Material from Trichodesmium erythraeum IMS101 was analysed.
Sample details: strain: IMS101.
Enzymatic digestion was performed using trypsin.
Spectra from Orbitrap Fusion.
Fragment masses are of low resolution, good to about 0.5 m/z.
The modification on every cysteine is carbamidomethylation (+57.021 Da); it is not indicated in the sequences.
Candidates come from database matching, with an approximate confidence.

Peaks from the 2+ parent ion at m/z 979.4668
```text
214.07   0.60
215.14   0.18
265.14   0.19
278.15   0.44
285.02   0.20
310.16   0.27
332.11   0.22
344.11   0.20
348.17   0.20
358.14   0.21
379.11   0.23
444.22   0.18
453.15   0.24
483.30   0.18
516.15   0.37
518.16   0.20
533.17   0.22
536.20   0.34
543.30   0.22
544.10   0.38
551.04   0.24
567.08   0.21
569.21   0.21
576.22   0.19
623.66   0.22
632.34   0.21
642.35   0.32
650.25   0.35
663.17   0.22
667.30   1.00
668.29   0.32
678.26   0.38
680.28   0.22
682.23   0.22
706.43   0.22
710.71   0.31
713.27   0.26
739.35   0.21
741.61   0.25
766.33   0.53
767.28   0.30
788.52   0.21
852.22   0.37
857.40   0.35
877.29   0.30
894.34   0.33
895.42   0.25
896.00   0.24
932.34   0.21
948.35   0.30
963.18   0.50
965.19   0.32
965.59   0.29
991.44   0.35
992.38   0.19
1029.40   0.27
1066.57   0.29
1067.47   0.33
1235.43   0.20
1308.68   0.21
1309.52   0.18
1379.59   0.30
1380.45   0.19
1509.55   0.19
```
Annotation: 310.16 [y2+]; 667.30 [y5+]; 766.33 [y6+]; 894.34 [y7+]; 483.30 [y8++]; 1066.57 [y9+]; 1308.68 [y11+]; 1379.59 [y12+]; 214.07 [b2+]; 650.25 [b6+]; 536.20 [y4-NH3+]; 877.29 [y7-NH3+]; 948.35 [y8-NH3+]; 632.34 [b6-H2O+]; 668.29 [y5+ isotope]; 767.28 [y6+ isotope]; 1309.52 [y11+ isotope]; 1380.45 [y12+ isotope]
Assignment: VNYTTANQTAQVNQDYK
Reliability: confident, 99%
Modified residues: none
Precursor mass error: +0.7 ppm
Intensity explained: 34%
Order taken from the database: V1-N2, Y3-T5, N7-Q8, N13-D15, Y16-K17